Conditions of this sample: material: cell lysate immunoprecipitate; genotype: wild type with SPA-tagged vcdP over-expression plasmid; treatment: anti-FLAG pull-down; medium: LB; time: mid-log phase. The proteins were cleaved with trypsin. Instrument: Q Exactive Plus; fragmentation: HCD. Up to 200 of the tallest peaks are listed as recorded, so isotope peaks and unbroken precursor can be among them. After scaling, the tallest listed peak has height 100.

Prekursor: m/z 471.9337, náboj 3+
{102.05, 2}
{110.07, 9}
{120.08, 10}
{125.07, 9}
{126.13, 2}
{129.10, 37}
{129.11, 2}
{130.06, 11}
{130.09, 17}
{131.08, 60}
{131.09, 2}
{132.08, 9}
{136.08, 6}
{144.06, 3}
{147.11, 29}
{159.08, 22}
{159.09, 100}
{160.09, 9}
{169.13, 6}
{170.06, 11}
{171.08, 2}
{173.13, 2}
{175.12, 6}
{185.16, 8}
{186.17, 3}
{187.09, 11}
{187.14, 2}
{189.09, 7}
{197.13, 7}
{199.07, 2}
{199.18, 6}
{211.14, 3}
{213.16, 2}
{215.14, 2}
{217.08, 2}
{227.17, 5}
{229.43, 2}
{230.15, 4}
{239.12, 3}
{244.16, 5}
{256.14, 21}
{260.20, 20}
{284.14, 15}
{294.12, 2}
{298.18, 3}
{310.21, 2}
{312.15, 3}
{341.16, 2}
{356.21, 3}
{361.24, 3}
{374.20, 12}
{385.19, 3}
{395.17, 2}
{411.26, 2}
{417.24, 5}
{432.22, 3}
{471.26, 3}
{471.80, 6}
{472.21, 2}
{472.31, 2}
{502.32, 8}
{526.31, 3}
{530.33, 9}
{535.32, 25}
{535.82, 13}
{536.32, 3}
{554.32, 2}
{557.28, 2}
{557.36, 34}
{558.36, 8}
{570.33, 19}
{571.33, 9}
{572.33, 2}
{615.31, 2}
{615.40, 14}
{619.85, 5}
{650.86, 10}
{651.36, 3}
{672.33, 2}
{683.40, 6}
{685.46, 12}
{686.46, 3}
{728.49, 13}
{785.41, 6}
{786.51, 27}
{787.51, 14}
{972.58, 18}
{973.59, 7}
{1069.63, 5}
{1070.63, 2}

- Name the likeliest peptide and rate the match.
  SAWPWTKPVTLK (firm, 99%)

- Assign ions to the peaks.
    129.10 y1-H2O
  130.09 y1-NH3
  131.08 a2
  131.09 y1-NH3 iso1
  147.11 y1
  159.08 b2
  159.09 imm(W)
  160.09 imm(W) iso1
  169.13 int(PV-CO)
  187.14 int(TL-CO)
  197.13 int(PV)
  215.14 int(TL)
  230.15 int(TK)
  256.14 int(WP-CO)
  260.20 y2
  284.14 int(WP)
  298.18 int(PVT)
  361.24 y3
  385.19 int(PWT)
  411.26 int(PVTL)
  526.31 y9-H2O++
  535.32 y9++
  535.82 y9++ iso1
  536.32 y9++ iso2
  557.36 y5
  558.36 y5 iso1
  619.85 y10-NH3++
  685.46 y6
  686.46 y6 iso1
  786.51 y7
  972.58 y8
  973.59 y8 iso1
  1069.63 y9
  1070.63 y9 iso1